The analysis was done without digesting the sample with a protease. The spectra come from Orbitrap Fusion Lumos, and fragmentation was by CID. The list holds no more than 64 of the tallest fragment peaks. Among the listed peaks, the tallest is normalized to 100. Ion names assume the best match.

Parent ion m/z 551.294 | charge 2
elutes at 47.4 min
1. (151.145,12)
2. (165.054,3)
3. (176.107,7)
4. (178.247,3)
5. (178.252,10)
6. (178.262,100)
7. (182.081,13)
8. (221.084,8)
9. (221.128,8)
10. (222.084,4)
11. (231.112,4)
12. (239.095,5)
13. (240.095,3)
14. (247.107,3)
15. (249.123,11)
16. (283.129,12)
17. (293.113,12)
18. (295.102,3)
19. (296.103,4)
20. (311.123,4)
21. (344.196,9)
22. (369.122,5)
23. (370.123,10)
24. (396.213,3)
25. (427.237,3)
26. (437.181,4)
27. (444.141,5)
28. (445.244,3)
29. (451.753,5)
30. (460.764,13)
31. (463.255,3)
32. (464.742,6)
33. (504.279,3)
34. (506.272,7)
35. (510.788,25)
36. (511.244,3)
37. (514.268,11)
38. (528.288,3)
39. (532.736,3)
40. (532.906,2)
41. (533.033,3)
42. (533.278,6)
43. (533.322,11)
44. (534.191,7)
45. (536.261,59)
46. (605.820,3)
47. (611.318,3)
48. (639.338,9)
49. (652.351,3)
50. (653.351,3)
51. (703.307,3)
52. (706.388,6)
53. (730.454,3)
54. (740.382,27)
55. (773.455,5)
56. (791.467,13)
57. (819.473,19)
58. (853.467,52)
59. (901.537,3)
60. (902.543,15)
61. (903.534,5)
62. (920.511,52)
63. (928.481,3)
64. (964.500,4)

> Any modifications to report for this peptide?
No, none.

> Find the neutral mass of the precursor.
1100.573 Da, obtained as 2 × (m/z − 1.00728).

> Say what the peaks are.
y1 (182.081), a2 (221.128), b2-H2O (231.112), b2 (249.123), y2-H2O (293.113), y2 (311.123), b3-H2O (344.196), y7^2 (427.237), b4-H2O (445.244), b8-H2O^2 (451.753), b4 (463.255), y4 (511.244), y5 (639.338), y6 (740.382), b7-H2O (773.455), b7 (791.467), y7 (853.467), b8 (920.511)

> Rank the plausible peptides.
1. FTITKTVEY | very high, 99%

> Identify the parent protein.
Ribosomal protein S6 kinase alpha-3 (RPS6KA3, P51812), residues 521 to 529.

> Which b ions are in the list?
b2, b4, b7 and b8.

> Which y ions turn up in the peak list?
y1, y2, y4, y5, y6 and y7.

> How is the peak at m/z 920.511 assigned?
m/z 920.511 represents b8, namely the first 8 residues (FTITKTVE), charge 1+.